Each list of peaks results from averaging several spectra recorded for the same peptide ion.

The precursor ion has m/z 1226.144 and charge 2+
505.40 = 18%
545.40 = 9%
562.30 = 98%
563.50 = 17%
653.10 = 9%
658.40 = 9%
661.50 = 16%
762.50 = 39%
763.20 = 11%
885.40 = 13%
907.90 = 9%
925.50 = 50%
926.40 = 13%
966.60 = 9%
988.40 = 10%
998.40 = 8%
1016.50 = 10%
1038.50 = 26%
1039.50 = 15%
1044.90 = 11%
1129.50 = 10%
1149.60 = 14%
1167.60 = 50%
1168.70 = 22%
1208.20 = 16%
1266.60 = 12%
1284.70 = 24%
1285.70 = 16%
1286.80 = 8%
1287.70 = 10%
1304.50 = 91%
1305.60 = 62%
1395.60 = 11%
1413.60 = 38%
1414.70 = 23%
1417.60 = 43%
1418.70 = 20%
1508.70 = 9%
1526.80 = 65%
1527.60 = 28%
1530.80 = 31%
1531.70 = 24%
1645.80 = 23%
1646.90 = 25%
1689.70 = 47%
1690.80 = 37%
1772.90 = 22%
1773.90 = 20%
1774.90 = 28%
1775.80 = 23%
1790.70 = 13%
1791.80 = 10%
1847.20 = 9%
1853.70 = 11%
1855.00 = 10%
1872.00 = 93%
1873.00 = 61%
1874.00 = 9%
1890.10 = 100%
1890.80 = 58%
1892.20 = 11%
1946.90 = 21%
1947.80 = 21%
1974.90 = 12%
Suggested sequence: YSILSIEDLIHEIYTVGPNFK
Assignment confidence: 99%
Intensity explained: 77%
Bonds covered: 13 of 20
Protein: Large ribosomal subunit protein uL30C (rpl701, O60143)
Taxon: Schizosaccharomyces pombe
Residues whose order the peaks leave open: Y1-L4, S5-I6, P18-K21
Interpreted peaks: y4 505.40; y5 562.30; y11^2+ 653.10; y6 661.50; y7 762.50; y8 925.50; y8 13C 926.40; b9-H2O 1016.50; y9 1038.50; y9 13C 1039.50; y10-H2O 1149.60; y10 1167.60; y10 13C 1168.70; b11-H2O 1266.60; b11 1284.70; b11 13C 1285.70; y11-NH3 1287.70; y11 1304.50; y11 13C 1305.60; b12 1413.60; b12 13C 1414.70; y12 1417.60; y12 13C 1418.70; b13-H2O 1508.70; b13 1526.80; y13 1530.80; y13 13C 1531.70; y14 1645.80; y14 13C 1646.90; b15-H2O 1772.90; b15-H2O 13C 1773.90; y15 1774.90; y15 13C 1775.80; b16-H2O 1872.00; b16-H2O 13C 1873.00; b16 1890.10; b17 1946.90; b17 13C 1947.80; y17 1974.90

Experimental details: Sample organism: Schizosaccharomyces pombe. Frag. method: CID. Fragment m/z values are accurate only to about 0.5.